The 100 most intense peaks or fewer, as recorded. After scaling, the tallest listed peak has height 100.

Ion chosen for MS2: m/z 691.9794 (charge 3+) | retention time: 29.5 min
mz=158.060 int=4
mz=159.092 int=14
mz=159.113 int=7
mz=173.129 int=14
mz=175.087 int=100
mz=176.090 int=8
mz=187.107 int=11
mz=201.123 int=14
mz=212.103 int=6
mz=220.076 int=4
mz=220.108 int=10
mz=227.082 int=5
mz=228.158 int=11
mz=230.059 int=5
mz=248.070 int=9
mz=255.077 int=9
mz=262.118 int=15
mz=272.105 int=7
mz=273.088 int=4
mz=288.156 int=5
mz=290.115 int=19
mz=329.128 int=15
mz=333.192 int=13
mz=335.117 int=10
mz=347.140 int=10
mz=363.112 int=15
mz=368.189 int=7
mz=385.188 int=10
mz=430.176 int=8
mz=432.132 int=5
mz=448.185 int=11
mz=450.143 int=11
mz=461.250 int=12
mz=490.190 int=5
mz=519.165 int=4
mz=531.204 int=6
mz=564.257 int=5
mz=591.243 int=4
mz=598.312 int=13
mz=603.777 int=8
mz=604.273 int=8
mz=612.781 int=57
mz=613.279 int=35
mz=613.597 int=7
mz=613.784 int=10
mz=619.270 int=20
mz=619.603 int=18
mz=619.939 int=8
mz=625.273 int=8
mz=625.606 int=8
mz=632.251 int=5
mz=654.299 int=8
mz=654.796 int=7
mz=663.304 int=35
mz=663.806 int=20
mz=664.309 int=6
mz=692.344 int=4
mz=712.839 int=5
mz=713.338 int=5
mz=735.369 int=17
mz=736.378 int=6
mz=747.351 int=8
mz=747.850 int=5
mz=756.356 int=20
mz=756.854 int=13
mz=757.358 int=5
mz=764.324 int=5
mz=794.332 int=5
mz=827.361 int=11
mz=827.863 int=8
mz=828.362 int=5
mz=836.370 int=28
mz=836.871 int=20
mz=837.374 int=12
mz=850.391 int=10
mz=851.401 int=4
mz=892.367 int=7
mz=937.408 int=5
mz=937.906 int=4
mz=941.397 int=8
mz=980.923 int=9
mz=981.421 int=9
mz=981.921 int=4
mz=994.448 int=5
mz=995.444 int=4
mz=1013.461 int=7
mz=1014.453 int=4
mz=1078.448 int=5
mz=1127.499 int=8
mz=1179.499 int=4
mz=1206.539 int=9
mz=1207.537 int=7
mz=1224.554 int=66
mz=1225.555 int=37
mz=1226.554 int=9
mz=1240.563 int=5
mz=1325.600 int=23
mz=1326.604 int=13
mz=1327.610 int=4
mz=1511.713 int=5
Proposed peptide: ISW[Oxidation]C[Carbamidomethyl]SVTPNYDHHGAWK (prob. 90%)
Explained intensity: 64%
Cleavages seen: 13 of 16
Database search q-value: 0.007
Peak identities: 159.092 -> imm(W) | 159.113 -> internal-SV-28 | 173.129 -> a2 | 187.107 -> internal-SV | 201.123 -> b2 | 212.103 -> internal-PN | 220.076 -> internal-C[Carbamidomethyl]S-28 | 230.059 -> internal-C[Carbamidomethyl]S-18 | 248.070 -> internal-C[Carbamidomethyl]S | 262.118 -> internal-SW[Oxidation]-28 | 272.105 -> internal-SW[Oxidation]-18 | 288.156 -> internal-SVT | 290.115 -> internal-SW[Oxidation] | 329.128 -> internal-C[Carbamidomethyl]SV-18 | 333.192 -> y2 | 335.117 -> internal-W[Oxidation]C[Carbamidomethyl]-28 | 347.140 -> internal-C[Carbamidomethyl]SV | 363.112 -> internal-W[Oxidation]C[Carbamidomethyl] | 368.189 -> y6^2+ | 385.188 -> b3-18 | 432.132 -> internal-SW[Oxidation]C[Carbamidomethyl]-18 | 448.185 -> internal-C[Carbamidomethyl]SVT | 450.143 -> internal-SW[Oxidation]C[Carbamidomethyl] | 461.250 -> y4 | 490.190 -> internal-PNYD | 564.257 -> y9^2+ | 598.312 -> y5 | 603.777 -> y10-18^2+ | 604.273 -> y10-18^2+ 13C | 612.781 -> y10^2+ | 613.279 -> y10^2+ 13C | 613.784 -> y10^2+ 13C2 | 625.273 -> y15^3+ | 625.606 -> y15^3+ 13C | 632.251 -> b5-18 | 654.299 -> y11-18^2+ | 654.796 -> y11-18^2+ 13C | 663.304 -> y11^2+ | 663.806 -> y11^2+ 13C | 664.309 -> y11^2+ 13C2 | 712.839 -> y12^2+ | 713.338 -> y12^2+ 13C | 735.369 -> y6 | 736.378 -> y6 13C | 747.351 -> y13-18^2+ | 747.850 -> y13-18^2+ 13C | 756.356 -> y13^2+ | 756.854 -> y13^2+ 13C | 757.358 -> y13^2+ 13C2 | 827.361 -> y14-18^2+ | 827.863 -> y14-18^2+ 13C | 828.362 -> y14-18^2+ 13C2 | 836.370 -> y14^2+ | 836.871 -> y14^2+ 13C | 837.374 -> y14^2+ 13C2 | 937.408 -> y15^2+ | 937.906 -> y15^2+ 13C | 980.923 -> y16^2+ | 981.421 -> y16^2+ 13C | 981.921 -> y16^2+ 13C2 | 1013.461 -> y8 | 1127.499 -> y9 | 1325.600 -> y11 | 1326.604 -> y11 13C | 1327.610 -> y11 13C2 | 1511.713 -> y13

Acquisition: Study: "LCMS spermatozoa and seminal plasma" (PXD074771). The sample was prepared from Equus caballus. Sample details: material: spermatozoa (semen pellet). Digestion was done with trypsin. MS2 spectra: HCD, acquired on Q Exactive HF.